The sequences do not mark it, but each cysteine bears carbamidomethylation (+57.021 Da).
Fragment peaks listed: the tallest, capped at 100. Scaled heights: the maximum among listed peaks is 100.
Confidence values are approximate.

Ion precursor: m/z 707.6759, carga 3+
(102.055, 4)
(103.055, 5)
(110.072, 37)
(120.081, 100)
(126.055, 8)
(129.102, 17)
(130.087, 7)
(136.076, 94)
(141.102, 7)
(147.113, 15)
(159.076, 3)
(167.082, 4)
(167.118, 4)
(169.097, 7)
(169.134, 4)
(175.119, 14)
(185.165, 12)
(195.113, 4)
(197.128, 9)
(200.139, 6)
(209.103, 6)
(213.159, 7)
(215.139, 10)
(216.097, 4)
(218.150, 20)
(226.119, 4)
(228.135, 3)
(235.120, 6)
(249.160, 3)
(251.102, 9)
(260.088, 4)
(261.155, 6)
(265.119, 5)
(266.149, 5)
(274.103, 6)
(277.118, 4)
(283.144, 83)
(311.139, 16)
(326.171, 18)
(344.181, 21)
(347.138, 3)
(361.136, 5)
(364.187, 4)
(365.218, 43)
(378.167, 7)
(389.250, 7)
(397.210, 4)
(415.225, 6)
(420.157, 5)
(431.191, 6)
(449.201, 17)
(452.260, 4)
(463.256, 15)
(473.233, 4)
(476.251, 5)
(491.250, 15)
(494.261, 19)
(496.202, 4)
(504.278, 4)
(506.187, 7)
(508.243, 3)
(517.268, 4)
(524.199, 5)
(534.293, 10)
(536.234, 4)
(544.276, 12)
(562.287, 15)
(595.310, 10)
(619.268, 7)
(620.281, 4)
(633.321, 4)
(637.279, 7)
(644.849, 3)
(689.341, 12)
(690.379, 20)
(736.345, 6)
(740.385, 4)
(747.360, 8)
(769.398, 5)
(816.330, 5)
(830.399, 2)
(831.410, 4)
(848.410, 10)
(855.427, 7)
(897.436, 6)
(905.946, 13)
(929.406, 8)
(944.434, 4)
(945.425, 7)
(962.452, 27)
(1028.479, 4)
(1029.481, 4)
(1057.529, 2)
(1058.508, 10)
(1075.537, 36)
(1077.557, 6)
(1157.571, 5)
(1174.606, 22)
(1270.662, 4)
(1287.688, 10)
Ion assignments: 147.113 y1, 261.155 y2, 389.250 y3, 504.278 y4, 633.321 y5, 747.360 y6, 848.410 y7, 962.452 y8, 1075.537 y9, 1174.606 y10, 1287.688 y11, 769.398 y13²⁺, 855.427 y15²⁺, 905.946 y16²⁺, 311.139 b2, 129.102 y1-H2O, 130.087 y1-NH3, 830.399 y7-H2O, 944.434 y8-H2O, 945.425 y8-NH3, 1057.529 y9-H2O, 1058.508 y9-NH3, 1157.571 y10-NH3, 1270.662 y11-NH3, 897.436 y16-NH3²⁺, 929.406 b8-H2O, 1028.479 b9-H2O, 283.144 a2, 159.076 int(TG), 185.165 int(LV-CO), 200.139 int(LN-CO), 213.159 int(LV), 216.097 int(NT), 228.135 int(LN), 251.102 int(SY), 260.088 int(GDS), 265.119 int(YT), 274.103 int(TGD), 361.136 int(TGDS), 364.187 int(SYL), 463.256 int(SYLV), 102.055 immonium E, 120.081 immonium F, 136.076 immonium Y, 1029.481 b9-H2O+i
Candidate: FYTGDSYLVLNTNEDKNK (prob. 0.99)
Modified residues: none
Chemical formula: C94H141N23O33
Monoisotopic mass: 2120.0062 Da
Bond coverage: 14 of 17
Neutral mass: 2120.006 Da
Order not fixed by the main ion series: F1-Y2, G4-D5, S6-Y7

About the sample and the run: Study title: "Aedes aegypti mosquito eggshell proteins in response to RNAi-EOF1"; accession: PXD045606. Derived from Aedes aegypti aegypti. Sample details: material: eggshell from mature ovarian follicles; extract: 6 M guanidine hydrochloride extraction, gel band; time: 4 days after blood meal. Digestion was done with trypsin. Which instrument? Q Exactive Plus.